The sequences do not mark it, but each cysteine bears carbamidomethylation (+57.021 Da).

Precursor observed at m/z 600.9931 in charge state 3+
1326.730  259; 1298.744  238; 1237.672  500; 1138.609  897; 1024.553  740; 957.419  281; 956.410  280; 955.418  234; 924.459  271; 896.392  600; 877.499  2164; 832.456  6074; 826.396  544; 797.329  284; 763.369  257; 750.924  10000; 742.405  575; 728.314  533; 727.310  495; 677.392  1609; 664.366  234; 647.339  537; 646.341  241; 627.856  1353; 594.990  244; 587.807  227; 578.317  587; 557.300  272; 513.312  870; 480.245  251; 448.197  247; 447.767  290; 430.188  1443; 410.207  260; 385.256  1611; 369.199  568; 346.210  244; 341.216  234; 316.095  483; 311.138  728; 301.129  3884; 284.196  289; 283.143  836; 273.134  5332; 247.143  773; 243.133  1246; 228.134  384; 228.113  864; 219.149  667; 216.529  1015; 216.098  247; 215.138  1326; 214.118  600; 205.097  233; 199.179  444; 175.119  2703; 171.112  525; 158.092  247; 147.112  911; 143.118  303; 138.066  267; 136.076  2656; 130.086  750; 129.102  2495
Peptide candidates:
#1 HYFVVNFPQRPGALR (99%)
Modifications: none
Chemical formula: C85H125N25O19
Theoretical neutral mass: 1799.9584 Da
Bond coverage: 8 of 14
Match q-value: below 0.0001
Protein match: L-threonine dehydratase (ilvA, A0AAX1K1M0)
Position in protein: 333-347
Taxon: Streptococcus mutans
Precursor neutral mass: 1799.957 Da
Identified fragments: {"175.119": "y1+", "513.312": "y5+", "447.767": "y8++", "578.317": "y10++", "627.856": "y11++", "677.392": "y12++", "750.924": "y13++", "832.456": "y14++", "301.129": "b2+", "448.197": "b3+", "646.341": "b5+", "158.092": "y1-NH3+", "877.499": "y8-NH3+", "1138.609": "y10-NH3+", "1237.672": "y11-NH3+", "742.405": "y13-NH3++", "430.188": "b3-H2O+", "273.134": "a2+", "594.990": "precursor-H2O+++", "214.118": "internal-VN", "219.149": "internal-FV-CO", "247.143": "internal-FV", "283.143": "internal-YF-CO", "311.138": "internal-YF", "346.210": "internal-FVV", "410.207": "internal-YFV", "136.076": "Imm-Y"}

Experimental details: Origin (species): Streptococcus mutans serotype C. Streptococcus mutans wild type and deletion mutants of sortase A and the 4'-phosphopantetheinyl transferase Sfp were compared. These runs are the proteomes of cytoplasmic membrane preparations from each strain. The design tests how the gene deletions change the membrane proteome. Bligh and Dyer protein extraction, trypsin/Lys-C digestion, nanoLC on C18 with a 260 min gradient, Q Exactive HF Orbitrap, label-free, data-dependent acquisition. The sample: material: cytoplasmic membrane; medium: Terleckyj defined medium; genotype: srtA deletion. For digestion, trypsin was used. Acquired on Q Exactive HF.